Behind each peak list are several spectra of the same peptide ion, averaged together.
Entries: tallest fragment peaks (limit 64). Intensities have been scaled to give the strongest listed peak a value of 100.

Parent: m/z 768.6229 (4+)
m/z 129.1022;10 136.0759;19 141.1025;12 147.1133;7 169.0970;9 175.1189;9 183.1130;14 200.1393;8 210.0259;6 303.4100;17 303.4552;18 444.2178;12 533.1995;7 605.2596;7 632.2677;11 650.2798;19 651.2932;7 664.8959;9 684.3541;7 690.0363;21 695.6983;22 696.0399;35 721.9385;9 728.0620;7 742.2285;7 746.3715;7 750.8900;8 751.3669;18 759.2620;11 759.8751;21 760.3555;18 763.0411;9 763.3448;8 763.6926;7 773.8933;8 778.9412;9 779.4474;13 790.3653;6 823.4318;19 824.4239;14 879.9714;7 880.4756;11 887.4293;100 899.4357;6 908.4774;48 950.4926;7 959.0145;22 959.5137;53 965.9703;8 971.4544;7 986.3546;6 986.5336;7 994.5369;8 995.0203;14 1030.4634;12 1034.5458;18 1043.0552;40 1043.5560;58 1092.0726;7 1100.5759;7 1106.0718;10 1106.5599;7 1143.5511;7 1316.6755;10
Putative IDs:
1) Q[Gln->pyro-Glu]VDDGDM[Oxidation]INPATGSDDLGGTRASIGNVKLR, probable
Annotation:
m/z 129.1022;10(none) 136.0759;19(none) 141.1025;12(none) 147.1133;7(none) 169.0970;9(none) 175.1189;9(y1) 183.1130;14(a2) 200.1393;8(y3-NH3++) 210.0259;6(none) 303.4100;17(none) 303.4552;18(none) 444.2178;12(none) 533.1995;7(none) 605.2596;7(none) 632.2677;11(none) 650.2798;19(none) 651.2932;7(none) 664.8959;9(y13++) 684.3541;7(none) 690.0363;21(none) 695.6983;22(y21+++) 696.0399;35(y21+++ isotope) 721.9385;9(none) 728.0620;7(none) 742.2285;7(b7-H2O) 746.3715;7(none) 750.8900;8(none) 751.3669;18(none) 759.2620;11(none) 759.8751;21(none) 760.3555;18(none) 763.0411;9(none) 763.3448;8(none) 763.6926;7(none) 773.8933;8(none) 778.9412;9(y15++) 779.4474;13(y15++ isotope) 790.3653;6(none) 823.4318;19(none) 824.4239;14(none) 879.9714;7(y17++) 880.4756;11(y17++ isotope) 887.4293;100(none) 899.4357;6(none) 908.4774;48(y18++) 950.4926;7(y19-NH3++) 959.0145;22(y19++) 959.5137;53(none) 965.9703;8(none) 971.4544;7(none) 986.3546;6(none) 986.5336;7(none) 994.5369;8(y20++) 995.0203;14(none) 1030.4634;12(none) 1034.5458;18(y21-NH3++) 1043.0552;40(y21++) 1043.5560;58(y21++ isotope) 1092.0726;7(none) 1100.5759;7(none) 1106.0718;10(none) 1106.5599;7(none) 1143.5511;7(none) 1316.6755;10(none)

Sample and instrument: Species sampled: Escherichia coli. These are HCD spectra.